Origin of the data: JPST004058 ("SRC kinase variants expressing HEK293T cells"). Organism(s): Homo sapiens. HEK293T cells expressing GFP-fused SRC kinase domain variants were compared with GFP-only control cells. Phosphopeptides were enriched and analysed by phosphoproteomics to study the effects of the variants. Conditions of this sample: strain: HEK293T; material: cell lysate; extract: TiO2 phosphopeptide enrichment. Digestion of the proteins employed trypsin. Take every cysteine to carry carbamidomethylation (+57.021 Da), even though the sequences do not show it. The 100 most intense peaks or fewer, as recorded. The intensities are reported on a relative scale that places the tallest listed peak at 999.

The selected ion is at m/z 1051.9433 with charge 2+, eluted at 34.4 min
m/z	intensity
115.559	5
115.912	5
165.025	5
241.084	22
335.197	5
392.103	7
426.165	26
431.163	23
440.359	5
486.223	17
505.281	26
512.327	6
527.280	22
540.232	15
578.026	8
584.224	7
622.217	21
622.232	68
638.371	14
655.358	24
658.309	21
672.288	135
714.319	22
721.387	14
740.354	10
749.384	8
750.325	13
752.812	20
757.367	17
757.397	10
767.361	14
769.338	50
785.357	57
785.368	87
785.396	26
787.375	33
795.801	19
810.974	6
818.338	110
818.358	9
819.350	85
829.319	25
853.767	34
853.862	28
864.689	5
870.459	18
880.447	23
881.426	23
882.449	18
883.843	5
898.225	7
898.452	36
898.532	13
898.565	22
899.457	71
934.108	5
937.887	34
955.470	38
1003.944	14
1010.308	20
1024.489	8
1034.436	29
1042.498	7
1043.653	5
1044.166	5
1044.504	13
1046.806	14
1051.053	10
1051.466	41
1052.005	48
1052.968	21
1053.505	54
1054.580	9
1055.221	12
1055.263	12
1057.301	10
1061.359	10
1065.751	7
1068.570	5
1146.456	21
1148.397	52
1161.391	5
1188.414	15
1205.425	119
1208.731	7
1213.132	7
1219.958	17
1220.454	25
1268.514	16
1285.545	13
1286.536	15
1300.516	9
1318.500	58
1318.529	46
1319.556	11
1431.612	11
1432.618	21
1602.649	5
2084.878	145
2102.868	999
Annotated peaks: 486.223 (b4), 584.224 (b5-NH3), 622.217 (y5), 672.288 (b6), 757.367 (a7), 767.361 (b7-H2O), 785.368 (b7), 818.338 (y7), 870.459 (a8), 880.447 (b8-H2O), 881.426 (b8-NH3), 898.452 (b8), 937.887 (y16++), 955.470 (b9), 1024.489 (b10-H2O), 1042.498 (b10), 1061.359 (y8), 1148.397 (y9), 1188.414 (y10-NH3), 1205.425 (y10), 1268.514 (b11-NH3), 1285.545 (b11), 1300.516 (y11-H2O), 1318.500 (y11), 1431.612 (y12), 2102.868 (p)
Top candidate: LDQEDALLGSY[Phospho]PVDDGCR
Probability correct: 99%
Other contenders: n/a
Modified residues: phosphorylation on Y11
Elemental formula: C84H132N23O36PS
Calculated monoisotopic mass: 2101.8664 Da
Precursor mass error: +2.7 ppm
Explained intensity: 55%
Protein: Tubulin-folding cofactor B (TBCB, Q99426)
Taxon: Homo sapiens
Neutral mass: 2101.872 Da
Stretches of unproven order: L1-D2, Q3-E4, D5-A6, P12-V13, D14-R18